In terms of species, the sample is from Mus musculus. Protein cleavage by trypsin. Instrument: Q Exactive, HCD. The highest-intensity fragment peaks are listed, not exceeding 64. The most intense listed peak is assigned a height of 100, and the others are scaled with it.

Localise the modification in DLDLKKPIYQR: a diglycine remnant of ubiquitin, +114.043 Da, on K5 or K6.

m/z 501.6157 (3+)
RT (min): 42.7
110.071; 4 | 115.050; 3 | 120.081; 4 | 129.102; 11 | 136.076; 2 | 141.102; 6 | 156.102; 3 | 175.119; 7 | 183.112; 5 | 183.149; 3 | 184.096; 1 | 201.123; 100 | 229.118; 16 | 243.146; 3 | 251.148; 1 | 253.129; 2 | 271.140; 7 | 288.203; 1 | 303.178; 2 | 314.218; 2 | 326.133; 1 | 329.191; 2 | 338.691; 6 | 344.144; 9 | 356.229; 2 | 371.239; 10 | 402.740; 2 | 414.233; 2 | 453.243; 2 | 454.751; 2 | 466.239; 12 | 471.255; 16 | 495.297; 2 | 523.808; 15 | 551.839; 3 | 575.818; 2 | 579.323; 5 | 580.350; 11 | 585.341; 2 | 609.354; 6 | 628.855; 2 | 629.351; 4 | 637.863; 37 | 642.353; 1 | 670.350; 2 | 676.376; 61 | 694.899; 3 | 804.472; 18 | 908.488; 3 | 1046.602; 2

Compatible with y6²⁺ at 402.740 and y6 at 804.472: K5. Not compatible: K6. Modified at K5: DLDLK(gg)KPIYQR.

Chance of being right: 0.99
Peak assignments: immonium Y = 136.08; y1 = 175.12; a2 = 201.12; b2 = 229.12; y2 = 303.18; b3-H2O = 326.13; y5²⁺ = 338.69; b3 = 344.14; internal LK(gg) = 356.23; internal K(gg)K = 371.24; y6²⁺ = 402.74; b6²⁺ = 414.23; y3 = 466.24; internal DLK(gg) = 471.26; y7²⁺ = 523.81; y4 = 579.32; y8²⁺ = 580.35; y9-H2O²⁺ = 628.86; y9-NH3²⁺ = 629.35; y9²⁺ = 637.86; y5 = 676.38; y6 = 804.47; y7 = 1046.60